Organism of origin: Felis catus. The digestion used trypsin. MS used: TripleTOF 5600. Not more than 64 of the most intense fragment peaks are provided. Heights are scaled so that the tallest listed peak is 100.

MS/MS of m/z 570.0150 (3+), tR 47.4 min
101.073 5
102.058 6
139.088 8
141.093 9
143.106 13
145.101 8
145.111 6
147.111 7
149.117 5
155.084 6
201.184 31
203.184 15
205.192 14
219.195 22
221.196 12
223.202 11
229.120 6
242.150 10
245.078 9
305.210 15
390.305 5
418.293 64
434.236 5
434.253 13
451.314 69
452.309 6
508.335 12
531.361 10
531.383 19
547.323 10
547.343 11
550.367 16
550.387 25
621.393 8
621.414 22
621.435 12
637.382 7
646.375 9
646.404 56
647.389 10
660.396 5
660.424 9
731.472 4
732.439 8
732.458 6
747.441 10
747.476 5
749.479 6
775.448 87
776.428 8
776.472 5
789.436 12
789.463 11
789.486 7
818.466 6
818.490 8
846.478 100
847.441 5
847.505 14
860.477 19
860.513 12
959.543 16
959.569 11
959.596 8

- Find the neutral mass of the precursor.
  Evaluating 3 × (m/z − 1.00728) gives 1707.023 Da.

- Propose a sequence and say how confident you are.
  (itraq8)-LLDEAIQAVK(itraq8) (confidence 99%)

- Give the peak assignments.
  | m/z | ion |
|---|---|
| 846.478 | b(5) |
| 775.448 | b(4) |
| 451.314 | y(1) |
| 418.293 | b(1) |
| 646.404 | b(3) |
| 550.387 | y(2) |
| 621.414 | y(3) |
| 531.383 | b(2) |
| 305.210 | tag ion |
| 959.569 | b(6) |
| 242.150 | internal IQ |
| 245.078 | internal DE |
| 818.490 | a(5) |
| 229.120 | internal LD |
| 732.458 | y(4)-NH3 |
| 749.479 | y(4) |
| 390.305 | a(1) |
| 731.472 | y(4)-H2O |

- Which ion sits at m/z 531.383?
  At m/z 531.383 the ion is b(2), which denotes the first 2 residues (LL), charge 1+.

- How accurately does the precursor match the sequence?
  The calculated value is m/z 570.0203, and the resulting error is -9.4 ppm.

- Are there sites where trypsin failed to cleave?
  Missed sites: 0.

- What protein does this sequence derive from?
  Vacuolar protein sorting-associated protein 35 (VPS35, A0ABI7W6R7), residues 30 to 39.